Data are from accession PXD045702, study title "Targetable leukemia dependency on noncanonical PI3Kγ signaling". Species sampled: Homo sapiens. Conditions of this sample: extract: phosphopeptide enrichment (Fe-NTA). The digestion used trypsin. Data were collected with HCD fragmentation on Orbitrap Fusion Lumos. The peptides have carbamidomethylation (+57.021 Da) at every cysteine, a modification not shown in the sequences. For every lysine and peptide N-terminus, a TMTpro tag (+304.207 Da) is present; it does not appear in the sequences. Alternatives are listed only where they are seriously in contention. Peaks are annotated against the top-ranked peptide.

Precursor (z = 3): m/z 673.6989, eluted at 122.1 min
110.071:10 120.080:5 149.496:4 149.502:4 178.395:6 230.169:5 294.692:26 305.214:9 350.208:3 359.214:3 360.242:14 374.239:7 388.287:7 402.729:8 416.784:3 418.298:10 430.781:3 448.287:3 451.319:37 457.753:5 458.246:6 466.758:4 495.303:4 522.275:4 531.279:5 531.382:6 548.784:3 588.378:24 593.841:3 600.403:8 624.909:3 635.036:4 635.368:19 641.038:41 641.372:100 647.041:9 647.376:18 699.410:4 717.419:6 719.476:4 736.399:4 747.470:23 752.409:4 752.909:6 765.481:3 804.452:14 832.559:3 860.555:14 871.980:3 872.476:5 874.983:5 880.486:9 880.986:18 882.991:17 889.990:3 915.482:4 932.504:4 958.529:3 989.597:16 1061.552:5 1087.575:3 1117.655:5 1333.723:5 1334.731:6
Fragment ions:
| m/z | ion |
|---|---|
| 641.038 | precursor-H3PO4³⁺ |
| 451.319 | y1 |
| 294.692 | y2²⁺ |
| 588.378 | y2 |
| 747.470 | b4-H3PO4 |
| 989.597 | b6-H3PO4 |
| 860.555 | b5-H3PO4 |
| 804.452 | y4 |
| 418.298 | b1 |
| 110.071 | imm(H) |
| 305.214 | cleaved tag |
| 402.729 | y4²⁺ |
| 600.403 | b3-H3PO4 |
| 458.246 | y5-NH3²⁺ |
| 531.382 | b2 |
| 752.909 | y10-H3PO4²⁺ 13C |
| 717.419 | y3 |
| 1334.731 | b9-H3PO4 13C |
| 531.279 | y6²⁺ |
| 1117.655 | b7-H3PO4 |
| 1061.552 | y6 |
| 120.080 | imm(F) |
| 457.753 | y5-H2O²⁺ |
| 1333.723 | b9-H3PO4 |
| 915.482 | y5-NH3 |
| 466.758 | y5²⁺ |
| 932.504 | y5 |
| 752.409 | y10-H3PO4²⁺ |
| 522.275 | y6-H2O²⁺ |
| 699.410 | y3-H2O |
| 350.208 | y3-H2O²⁺ |
| 1087.575 | b6 |
| 958.529 | b5 |
| 359.214 | y3²⁺ |
Shortlist:
* LLS[Phospho]FLEQSEHK 99%
Mass error: +0.7 ppm; Bonds covered: 8 of 10; Source protein: BRCA1-A complex subunit RAP80 (UIMC1, Q96RL1); Location: 625-635; Residues the ladder does not order: S3-L5